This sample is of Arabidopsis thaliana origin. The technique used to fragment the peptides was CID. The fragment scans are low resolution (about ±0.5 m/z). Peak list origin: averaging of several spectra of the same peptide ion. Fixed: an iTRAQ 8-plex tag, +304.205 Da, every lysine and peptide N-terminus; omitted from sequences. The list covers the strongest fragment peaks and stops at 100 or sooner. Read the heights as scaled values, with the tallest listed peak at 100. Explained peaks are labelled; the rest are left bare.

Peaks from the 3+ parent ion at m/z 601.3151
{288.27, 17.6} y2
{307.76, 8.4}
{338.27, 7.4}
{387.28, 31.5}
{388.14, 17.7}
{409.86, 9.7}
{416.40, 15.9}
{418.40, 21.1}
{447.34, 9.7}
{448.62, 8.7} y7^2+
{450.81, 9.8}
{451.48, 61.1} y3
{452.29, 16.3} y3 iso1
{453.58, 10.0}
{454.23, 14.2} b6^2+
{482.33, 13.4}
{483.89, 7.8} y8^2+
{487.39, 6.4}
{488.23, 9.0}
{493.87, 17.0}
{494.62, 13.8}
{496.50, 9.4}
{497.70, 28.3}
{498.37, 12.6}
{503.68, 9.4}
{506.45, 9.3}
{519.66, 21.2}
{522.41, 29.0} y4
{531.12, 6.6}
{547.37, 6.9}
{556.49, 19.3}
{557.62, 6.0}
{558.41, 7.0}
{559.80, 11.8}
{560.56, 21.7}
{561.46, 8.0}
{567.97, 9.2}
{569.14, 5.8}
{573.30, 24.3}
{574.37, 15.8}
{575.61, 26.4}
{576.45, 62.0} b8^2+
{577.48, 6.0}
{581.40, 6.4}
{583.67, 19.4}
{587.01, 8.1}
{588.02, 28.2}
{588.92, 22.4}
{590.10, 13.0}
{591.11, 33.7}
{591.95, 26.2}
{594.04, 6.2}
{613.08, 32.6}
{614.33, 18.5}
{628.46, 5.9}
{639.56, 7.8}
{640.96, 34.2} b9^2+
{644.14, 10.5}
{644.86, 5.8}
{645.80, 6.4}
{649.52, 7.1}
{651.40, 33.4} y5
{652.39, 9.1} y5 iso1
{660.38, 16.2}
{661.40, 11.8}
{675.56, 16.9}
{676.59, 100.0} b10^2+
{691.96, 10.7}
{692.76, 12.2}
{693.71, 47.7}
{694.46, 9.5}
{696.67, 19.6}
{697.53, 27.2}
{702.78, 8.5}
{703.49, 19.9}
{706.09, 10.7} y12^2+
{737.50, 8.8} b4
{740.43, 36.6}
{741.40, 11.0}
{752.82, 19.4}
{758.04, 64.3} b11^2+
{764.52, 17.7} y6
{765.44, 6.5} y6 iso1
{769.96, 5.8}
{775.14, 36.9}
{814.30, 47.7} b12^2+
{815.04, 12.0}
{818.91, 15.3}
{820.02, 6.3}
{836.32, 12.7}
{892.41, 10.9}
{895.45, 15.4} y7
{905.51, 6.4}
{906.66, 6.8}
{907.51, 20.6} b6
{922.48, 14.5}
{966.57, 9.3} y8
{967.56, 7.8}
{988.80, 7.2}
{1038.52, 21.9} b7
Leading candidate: SDETVAMIEAYLR, probability 99%
Explained intensity: 35% | Cleavages seen: 10 of 12 | Protein: Aconitate hydratase 3, mitochondrial (ACO3, Q9SIB9) | Location: 422-434 | Species: Arabidopsis thaliana